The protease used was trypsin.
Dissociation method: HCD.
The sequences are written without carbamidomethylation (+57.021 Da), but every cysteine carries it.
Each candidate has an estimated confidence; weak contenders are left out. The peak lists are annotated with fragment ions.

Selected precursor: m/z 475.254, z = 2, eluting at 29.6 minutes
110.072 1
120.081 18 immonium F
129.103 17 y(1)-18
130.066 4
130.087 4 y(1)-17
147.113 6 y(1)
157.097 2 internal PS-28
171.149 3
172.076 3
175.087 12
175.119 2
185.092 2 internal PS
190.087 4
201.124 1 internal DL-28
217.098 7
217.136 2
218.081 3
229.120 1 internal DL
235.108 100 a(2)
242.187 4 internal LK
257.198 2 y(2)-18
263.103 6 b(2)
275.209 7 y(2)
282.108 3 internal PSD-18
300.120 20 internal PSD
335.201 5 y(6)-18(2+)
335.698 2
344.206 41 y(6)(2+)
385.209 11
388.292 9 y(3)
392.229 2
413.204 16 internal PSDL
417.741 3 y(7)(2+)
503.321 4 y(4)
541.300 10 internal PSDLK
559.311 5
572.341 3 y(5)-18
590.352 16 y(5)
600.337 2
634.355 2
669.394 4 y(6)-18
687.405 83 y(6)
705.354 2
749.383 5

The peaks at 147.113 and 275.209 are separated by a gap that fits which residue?
Subtraction gives 128.096, which matches the residue mass of lysine (K) (128.095).

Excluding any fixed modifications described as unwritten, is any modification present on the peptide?
No, there is none to report.

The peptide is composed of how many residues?
8 residues.

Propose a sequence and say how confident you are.
* DFPSDLKK: 99%

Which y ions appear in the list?
y1, y2, y3, y4, y5, y6 and y7.

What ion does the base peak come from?
The ion observed at m/z 235.108 is a(2). It represents the first 2 residues (DF), charge 1+, minus CO.

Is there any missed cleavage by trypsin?
Total missed: 1 (after K7).